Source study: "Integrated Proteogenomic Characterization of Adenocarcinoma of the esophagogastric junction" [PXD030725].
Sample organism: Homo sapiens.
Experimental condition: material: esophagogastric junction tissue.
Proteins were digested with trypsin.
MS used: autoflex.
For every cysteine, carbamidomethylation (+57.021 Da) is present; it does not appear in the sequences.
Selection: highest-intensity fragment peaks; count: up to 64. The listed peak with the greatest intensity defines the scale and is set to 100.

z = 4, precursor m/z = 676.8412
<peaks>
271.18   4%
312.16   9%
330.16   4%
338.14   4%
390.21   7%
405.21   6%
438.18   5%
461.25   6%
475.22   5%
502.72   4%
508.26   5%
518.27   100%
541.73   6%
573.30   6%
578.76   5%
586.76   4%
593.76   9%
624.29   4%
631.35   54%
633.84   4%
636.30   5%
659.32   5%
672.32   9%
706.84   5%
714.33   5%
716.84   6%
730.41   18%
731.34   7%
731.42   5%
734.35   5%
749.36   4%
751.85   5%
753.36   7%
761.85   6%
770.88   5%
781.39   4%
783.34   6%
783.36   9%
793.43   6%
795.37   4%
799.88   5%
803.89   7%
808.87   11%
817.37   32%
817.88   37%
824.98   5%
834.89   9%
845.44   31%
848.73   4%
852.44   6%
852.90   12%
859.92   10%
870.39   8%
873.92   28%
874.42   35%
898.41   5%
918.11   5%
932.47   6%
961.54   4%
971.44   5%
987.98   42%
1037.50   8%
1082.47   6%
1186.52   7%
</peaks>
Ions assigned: {"y3": 390.21, "y4": 461.25, "y5": 518.27, "b10²⁺": 586.76, "y6": 631.35, "b12²⁺": 716.84, "y7": 730.41, "b13-NH3²⁺": 751.85, "b14-NH3²⁺": 808.87, "b14²⁺": 817.37, "y8": 845.44, "b15²⁺": 873.92, "b15²⁺+i": 874.42, "b8": 898.41, "b17²⁺": 987.98, "b18²⁺": 1037.50}
Sequences that fit:
- ATVTQMEHHHLFSNILDVLGASQR (0.90)
Formula: C117H186N36O36S
Calculated monoisotopic mass: 2703.3551 Da
Mass error: -7.2 ppm
Share of listed intensity explained: 55%
Bonds covered: 11 of 23
Protein: Rho guanine nucleotide exchange factor 16 (ARHGEF16, Q5VV41)
Residues whose order the peaks leave open: A1-H8, L11-F12, S13-N14, S22-R24